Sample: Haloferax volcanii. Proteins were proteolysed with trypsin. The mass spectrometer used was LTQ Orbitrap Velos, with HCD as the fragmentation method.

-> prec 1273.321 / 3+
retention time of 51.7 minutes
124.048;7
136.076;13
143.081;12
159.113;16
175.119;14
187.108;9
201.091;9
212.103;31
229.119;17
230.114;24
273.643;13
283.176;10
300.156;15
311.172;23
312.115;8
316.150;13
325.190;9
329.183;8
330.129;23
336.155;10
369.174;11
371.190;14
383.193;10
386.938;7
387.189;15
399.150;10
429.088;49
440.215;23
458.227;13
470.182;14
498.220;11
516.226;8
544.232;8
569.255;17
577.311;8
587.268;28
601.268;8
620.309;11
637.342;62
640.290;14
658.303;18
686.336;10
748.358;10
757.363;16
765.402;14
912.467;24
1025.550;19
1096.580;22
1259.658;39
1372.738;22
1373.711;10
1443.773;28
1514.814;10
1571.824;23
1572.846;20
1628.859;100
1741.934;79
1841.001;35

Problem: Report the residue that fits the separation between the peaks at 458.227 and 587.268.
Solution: The spacing comes out at 129.041. That corresponds to glutamate (E), residue mass 129.043.

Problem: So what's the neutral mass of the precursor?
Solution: By the relation M = (m/z − 1.00728) × 3, M is 3816.941 Da.

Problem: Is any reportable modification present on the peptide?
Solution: No, nothing to report.

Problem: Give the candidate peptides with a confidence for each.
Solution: AASVEEAVDIAASLDAETAYVIGGAAIYALFQPHLDR, 0.99

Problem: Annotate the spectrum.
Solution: 1628.859: y15 | 1741.934: y16 | 637.342: y5 | 1259.658: y10 | 1841.001: y17 | 212.103: b3-H2O | 1443.773: y12 | 587.268: b6 | 230.114: b3 | 912.467: y7 | 311.172: b4-H2O | 440.215: b5-H2O | 330.129: int. EEA | 1571.824: y14 | 1372.738: y11 | 1096.580: y9 | 1025.550: y8 | 658.303: b7 | 569.255: b6-H2O | 229.119: int. VE | 757.363: b8 | 159.113: int. SV-CO | 387.189: int. ASVE | 300.156: int. EAV | 371.190: int. DIAA | 765.402: y6 | 640.290: b7-H2O | 175.119: y1 | 136.076: imm Y | 458.227: b5 | 316.150: int. SVE | 143.081: b2 | 620.309: y5-NH3 | 1514.814: y13 | 336.155: int. TAY | 187.108: int. SV | 329.183: b4